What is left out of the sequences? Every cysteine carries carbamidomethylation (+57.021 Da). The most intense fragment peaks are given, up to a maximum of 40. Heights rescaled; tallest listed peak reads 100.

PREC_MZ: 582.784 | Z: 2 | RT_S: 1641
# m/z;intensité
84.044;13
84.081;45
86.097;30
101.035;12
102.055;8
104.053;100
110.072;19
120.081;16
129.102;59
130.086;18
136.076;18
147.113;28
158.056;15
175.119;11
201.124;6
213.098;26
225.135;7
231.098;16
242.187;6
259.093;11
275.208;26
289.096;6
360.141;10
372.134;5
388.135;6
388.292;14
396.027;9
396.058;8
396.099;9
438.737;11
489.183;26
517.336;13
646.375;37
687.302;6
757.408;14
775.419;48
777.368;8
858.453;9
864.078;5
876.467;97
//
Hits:
- [+43.0058]-GGMTEEEIKK - probable, 90%
Calculated monoisotopic mass: 1163.5492 Da; Bonds covered: 9 of 9; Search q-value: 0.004; Observed mass: 1163.553 Da
Fragment assignments: {"imm(E-H2O)": 84.044, "imm(K-NH3)": 84.081, "imm(L/I)": 86.097, "b1": 101.035, "imm(E)": 102.055, "imm(M)": 104.053, "y1-H2O": 129.102, "y1-NH3": 130.086, "y1": 147.113, "b2": 158.056, "int(TE)": 231.098, "int(IK)": 242.187, "int(EE)": 259.093, "y2": 275.208, "b3": 289.096, "int(TEE)": 360.141, "b4-H2O": 372.134, "int(EEE)": 388.135, "y3": 388.292, "y7²⁺": 438.737, "int(TEEE)": 489.183, "y4": 517.336, "y5": 646.375, "y6-H2O": 757.408, "y6": 775.419, "y7-H2O": 858.453, "y7": 876.467}

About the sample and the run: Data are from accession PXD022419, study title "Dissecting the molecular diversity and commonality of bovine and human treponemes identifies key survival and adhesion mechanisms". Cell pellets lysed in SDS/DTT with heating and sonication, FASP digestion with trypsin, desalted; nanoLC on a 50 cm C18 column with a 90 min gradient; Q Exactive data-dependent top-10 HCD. Conditions of this sample: organism: Treponema phagedenis; material: cell pellet. Proteins were subjected to digestion with trypsin. These spectra were measured on Q Exactive.